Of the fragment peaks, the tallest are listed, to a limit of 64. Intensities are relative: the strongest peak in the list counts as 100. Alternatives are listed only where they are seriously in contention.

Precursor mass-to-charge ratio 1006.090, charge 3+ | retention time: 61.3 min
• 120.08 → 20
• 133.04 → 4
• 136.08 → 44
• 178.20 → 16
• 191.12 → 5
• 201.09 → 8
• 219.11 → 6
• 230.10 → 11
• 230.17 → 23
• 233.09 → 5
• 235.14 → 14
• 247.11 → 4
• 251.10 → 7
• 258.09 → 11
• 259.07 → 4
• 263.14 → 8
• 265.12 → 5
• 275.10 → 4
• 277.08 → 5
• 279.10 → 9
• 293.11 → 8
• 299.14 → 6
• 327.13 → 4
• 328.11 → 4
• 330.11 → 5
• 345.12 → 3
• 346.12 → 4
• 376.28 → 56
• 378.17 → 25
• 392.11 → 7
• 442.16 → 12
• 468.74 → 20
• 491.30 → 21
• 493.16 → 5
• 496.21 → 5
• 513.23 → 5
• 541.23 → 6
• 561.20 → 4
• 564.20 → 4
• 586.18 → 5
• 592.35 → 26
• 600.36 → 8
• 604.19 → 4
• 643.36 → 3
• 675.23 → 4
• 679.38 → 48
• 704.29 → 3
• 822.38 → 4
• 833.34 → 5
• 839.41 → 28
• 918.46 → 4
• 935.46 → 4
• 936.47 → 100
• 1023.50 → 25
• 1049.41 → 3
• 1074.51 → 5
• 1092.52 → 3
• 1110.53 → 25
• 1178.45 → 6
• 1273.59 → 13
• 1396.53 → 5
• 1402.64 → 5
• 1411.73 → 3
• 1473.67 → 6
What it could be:
1. VYDYYETDEM[Oxidation]AFAEYSSPC[Carbamidomethyl]STDK[TMT6plex] - 0.99
PTMs: oxidation on M10, carbamidomethylation on C19 and a TMT 6/10/11-plex tag on K23; Calculated monoisotopic mass: 3015.2517 Da; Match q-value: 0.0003
Matched peaks:
imm F 120.08
imm C(cam) 133.04
imm Y 136.08
internal AF-CO 191.12
internal AE 201.09
internal AF 219.11
internal PC[Carbamidomethyl]-CO 230.10
tag ion 230.17
internal YS-H2O 233.09
a_2 235.14
internal YS 251.10
internal PC[Carbamidomethyl] 258.09
internal EM[Oxidation]-H2O 259.07
b_2 263.14
internal YE-CO 265.12
internal YE-H2O 275.10
internal EM[Oxidation] 277.08
internal YD 279.10
internal YE 293.11
internal YY-CO 299.14
internal YY 327.13
internal ETD-H2O 328.11
internal SPC[Carbamidomethyl] 345.12
internal ETD 346.12
y_1 376.28
b_3 378.17
internal DEM[Oxidation] 392.11
internal YDY 442.16
y_6 2+ 468.74
y_2 491.30
internal TDEM[Oxidation] 493.16
a_4 513.23
b_4 541.23
internal PC[Carbamidomethyl]STD 561.20
y_3 592.35
y_4 679.38
b_5 704.29
y_5-NH3 822.38
b_6 833.34
y_5 839.41
y_6-H2O 918.46
y_6 936.47
y_7 1023.50
b_8 1049.41
y_8-H2O 1092.52
y_8 1110.53
b_9 1178.45
y_9 1273.59
b_11 1396.53
y_10 1402.64
y_11 1473.67

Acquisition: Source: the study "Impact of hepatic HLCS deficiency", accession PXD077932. The sample was obtained from Mus musculus. Sample details: run type: fraction series; material: liver; genotype: Hlcs floxed; time: 24 h fasted; tmt mix: eGFP-injected control and iCre-injected Hlcs liver knockout; fraction: 8. Enzyme used for proteolysis: trypsin. Acquisition: HCD on Orbitrap Fusion Lumos.